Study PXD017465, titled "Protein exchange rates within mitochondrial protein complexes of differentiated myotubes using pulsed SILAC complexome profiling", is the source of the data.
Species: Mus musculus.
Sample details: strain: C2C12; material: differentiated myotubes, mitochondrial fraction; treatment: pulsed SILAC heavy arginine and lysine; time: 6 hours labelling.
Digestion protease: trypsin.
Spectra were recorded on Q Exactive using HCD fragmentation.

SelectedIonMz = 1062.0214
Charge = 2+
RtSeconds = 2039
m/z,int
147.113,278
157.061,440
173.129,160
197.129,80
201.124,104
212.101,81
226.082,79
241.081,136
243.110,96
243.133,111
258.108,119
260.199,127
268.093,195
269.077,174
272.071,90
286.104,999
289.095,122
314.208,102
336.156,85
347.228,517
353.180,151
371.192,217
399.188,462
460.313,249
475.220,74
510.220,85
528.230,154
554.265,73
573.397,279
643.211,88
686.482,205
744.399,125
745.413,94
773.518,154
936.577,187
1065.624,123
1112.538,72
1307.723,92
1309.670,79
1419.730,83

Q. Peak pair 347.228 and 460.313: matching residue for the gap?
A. The match is leucine or isoleucine (L/I): gap 113.085, residue mass 113.084.

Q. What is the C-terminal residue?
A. K (lysine).

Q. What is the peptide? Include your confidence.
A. (fo)-QEIEC(cam)QNQEYSLLLSIK
Confidence: 0.90

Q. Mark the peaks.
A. [(147.11, "y1"), (260.20, "y2"), (347.23, "y3"), (460.31, "y4"), (573.40, "y5"), (686.48, "y6"), (773.52, "y7"), (936.58, "y8"), (1065.62, "y9"), (1307.72, "y11"), (157.06, "b1"), (286.10, "b2"), (399.19, "b3"), (528.23, "b4"), (268.09, "b2-H2O"), (269.08, "b2-NH3"), (510.22, "b4-H2O"), (258.11, "a2"), (371.19, "a3"), (173.13, "int SL-CO"), (201.12, "int SL"), (243.11, "int QN"), (243.13, "int EI"), (289.10, "int C(cam)Q"), (314.21, "int SLL")]

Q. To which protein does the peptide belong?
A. Keratin, type I cytoskeletal 9 (KRT9, P35527, Homo sapiens), residues 428 to 444.